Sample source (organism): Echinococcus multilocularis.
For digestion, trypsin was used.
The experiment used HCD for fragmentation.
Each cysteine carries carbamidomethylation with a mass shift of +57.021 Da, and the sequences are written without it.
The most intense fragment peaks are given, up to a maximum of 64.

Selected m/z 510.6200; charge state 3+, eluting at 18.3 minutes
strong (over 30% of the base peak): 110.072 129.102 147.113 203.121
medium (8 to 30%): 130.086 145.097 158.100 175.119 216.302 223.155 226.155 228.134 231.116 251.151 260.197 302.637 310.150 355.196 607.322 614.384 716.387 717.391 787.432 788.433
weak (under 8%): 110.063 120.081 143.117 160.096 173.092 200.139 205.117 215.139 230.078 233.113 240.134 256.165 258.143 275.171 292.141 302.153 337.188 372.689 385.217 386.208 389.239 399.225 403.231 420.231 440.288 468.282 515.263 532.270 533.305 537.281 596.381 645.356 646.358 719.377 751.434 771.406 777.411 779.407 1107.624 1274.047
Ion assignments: 110.072 (Imm-H) | 129.102 (y1-H2O) | 147.113 (y1) | 614.384 (y5) | 310.150 (b3) | 145.097 (a2) | 260.197 (y2) | 130.086 (y1-NH3) | 355.196 (internal PKE) | 468.282 (internal PKEL) | 779.407 (b7) | 1107.624 (y9) | 337.188 (internal PKE-H2O) | 292.141 (b3-H2O) | 751.434 (y6) | 389.239 (y3) | 537.281 (b5) | 596.381 (y5-H2O) | 173.092 (b2)
Hits:
  TAHINLEHPKELK, probability 0.99
Mods: none
Mass error: +1.3 ppm
Explained intensity: 44%
Cleavages seen: 9 of 12
Protein match: arginine--tRNA ligase (EmuJ_000348100, A0A068XVN0)
Location: 563-575
Organism: Echinococcus multilocularis